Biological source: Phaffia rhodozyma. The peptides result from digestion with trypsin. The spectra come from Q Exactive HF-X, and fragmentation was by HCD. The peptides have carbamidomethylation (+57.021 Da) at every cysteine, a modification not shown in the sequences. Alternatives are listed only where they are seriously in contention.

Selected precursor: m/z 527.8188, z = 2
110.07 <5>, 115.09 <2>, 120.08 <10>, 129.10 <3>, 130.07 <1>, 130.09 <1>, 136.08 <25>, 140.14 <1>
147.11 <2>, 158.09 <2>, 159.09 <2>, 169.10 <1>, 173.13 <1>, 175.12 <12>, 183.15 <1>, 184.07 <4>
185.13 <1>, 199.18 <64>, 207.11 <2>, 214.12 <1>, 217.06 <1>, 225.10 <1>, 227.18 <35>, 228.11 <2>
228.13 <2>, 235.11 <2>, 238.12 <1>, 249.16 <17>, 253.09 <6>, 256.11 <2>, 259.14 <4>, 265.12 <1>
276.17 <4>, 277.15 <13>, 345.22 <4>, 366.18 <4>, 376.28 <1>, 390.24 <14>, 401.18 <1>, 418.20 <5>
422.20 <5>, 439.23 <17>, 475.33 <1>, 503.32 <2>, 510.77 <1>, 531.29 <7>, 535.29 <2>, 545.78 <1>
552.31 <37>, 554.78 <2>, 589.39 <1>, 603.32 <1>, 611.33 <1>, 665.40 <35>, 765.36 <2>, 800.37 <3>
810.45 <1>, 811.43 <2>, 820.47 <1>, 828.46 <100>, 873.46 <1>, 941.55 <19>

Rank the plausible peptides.
ILYLLYTR - high

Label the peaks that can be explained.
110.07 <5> [none], 115.09 <2> [none], 120.08 <10> [none], 129.10 <3> [none], 130.07 <1> [none], 130.09 <1> [none], 136.08 <25> [Y immonium], 140.14 <1> [none]
147.11 <2> [none], 158.09 <2> [y1-NH3], 159.09 <2> [none], 169.10 <1> [none], 173.13 <1> [none], 175.12 <12> [y1], 183.15 <1> [none], 184.07 <4> [none]
185.13 <1> [none], 199.18 <64> [a2], 207.11 <2> [none], 214.12 <1> [none], 217.06 <1> [none], 225.10 <1> [none], 227.18 <35> [b2], 228.11 <2> [none]
228.13 <2> [none], 235.11 <2> [none], 238.12 <1> [none], 249.16 <17> [internal LY-CO], 253.09 <6> [none], 256.11 <2> [none], 259.14 <4> [y2-NH3], 265.12 <1> [internal YT]
276.17 <4> [y2], 277.15 <13> [internal LY], 345.22 <4> [none], 366.18 <4> [none], 376.28 <1> [none], 390.24 <14> [b3], 401.18 <1> [none], 418.20 <5> [none]
422.20 <5> [y3-NH3], 439.23 <17> [y3], 475.33 <1> [a4], 503.32 <2> [b4], 510.77 <1> [none], 531.29 <7> [none], 535.29 <2> [y4-NH3], 545.78 <1> [none]
552.31 <37> [y4], 554.78 <2> [none], 589.39 <1> [none], 603.32 <1> [none], 611.33 <1> [none], 665.40 <35> [y5], 765.36 <2> [none], 800.37 <3> [none]
810.45 <1> [y6-H2O], 811.43 <2> [y6-NH3], 820.47 <1> [none], 828.46 <100> [y6], 873.46 <1> [none], 941.55 <19> [y7]

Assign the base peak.
Ion: y6. m/z: 828.46. Corresponds to the last 6 residues (YLLYTR), charge 1+.